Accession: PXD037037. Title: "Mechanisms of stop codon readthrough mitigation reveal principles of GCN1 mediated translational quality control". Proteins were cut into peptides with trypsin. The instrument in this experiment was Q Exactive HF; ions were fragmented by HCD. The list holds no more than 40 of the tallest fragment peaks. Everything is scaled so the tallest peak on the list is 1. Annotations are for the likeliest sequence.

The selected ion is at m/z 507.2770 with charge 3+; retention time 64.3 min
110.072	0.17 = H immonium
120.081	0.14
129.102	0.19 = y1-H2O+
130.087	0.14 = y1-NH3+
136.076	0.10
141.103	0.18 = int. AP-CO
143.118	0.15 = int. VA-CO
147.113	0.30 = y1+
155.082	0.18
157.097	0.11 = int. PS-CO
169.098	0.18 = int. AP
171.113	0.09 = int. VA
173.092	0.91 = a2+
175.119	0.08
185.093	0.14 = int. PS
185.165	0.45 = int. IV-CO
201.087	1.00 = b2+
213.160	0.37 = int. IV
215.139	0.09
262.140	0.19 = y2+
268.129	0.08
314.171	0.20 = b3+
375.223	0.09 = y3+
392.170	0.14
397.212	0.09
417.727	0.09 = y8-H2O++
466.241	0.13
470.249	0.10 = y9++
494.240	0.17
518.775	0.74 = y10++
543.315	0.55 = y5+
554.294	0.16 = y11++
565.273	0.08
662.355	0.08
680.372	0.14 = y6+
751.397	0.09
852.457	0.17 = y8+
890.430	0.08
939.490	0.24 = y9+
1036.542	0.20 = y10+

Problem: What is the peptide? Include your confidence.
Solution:
1) AEIVAPSTAHPALDK | 0.99

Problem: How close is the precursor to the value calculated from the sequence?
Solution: Computed m/z 507.2753, giving +3.3 ppm error.

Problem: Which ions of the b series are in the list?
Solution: b2 and b3.